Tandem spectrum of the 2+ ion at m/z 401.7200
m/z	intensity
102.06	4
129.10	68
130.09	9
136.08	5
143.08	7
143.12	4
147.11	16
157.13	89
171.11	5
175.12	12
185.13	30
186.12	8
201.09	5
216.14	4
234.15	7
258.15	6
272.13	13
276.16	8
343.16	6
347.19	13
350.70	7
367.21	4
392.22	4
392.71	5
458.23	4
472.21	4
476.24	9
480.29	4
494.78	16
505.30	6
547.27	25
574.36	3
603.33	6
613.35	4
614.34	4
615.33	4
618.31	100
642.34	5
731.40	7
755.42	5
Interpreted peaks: 147.11 = y1 +K, 276.16 = y2 +E, 347.19 = y3 +A, 476.24 = y4 +E, 547.27 = y5 +A, 618.31 = y6 +A, 731.40 = y7 +L, 185.13 = b2 +AL, 129.10 = y1-18, 130.09 = y1-17, 258.15 = y2-18, 458.23 = y4-18, 157.13 = a2, 392.71 = precursor-18^2, 143.08 = internal-AA, 201.09 = internal-AE, 272.13 = internal-AAE, 343.16 = internal-AAEA, 102.06 = imm E
Peptide call: ALAAEAEK (confident, 99%)
Formula: C34H59N9O13
Cleavages seen: 7 of 7
Source protein: Small acid-soluble spore protein, alpha/beta-type, conserved site (DEACI_0550, A0A8S0W237)
Location: 477-484
Taxon: Acididesulfobacillus acetoxydans
Order taken from the database: none

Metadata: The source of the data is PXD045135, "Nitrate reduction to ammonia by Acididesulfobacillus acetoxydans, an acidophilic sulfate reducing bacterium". Species of origin: Acididesulfobacillus acetoxydans. Recorded for this sample: strain: DSM 29876; material: cells; medium: anoxic basal medium with glycerol and yeast extract; time: mid-exponential phase; treatment: sulfate as electron acceptor (20 mM sulfate). Enzyme used for proteolysis: trypsin. MS/MS on Orbitrap Exploris 480, fragmentation by HCD.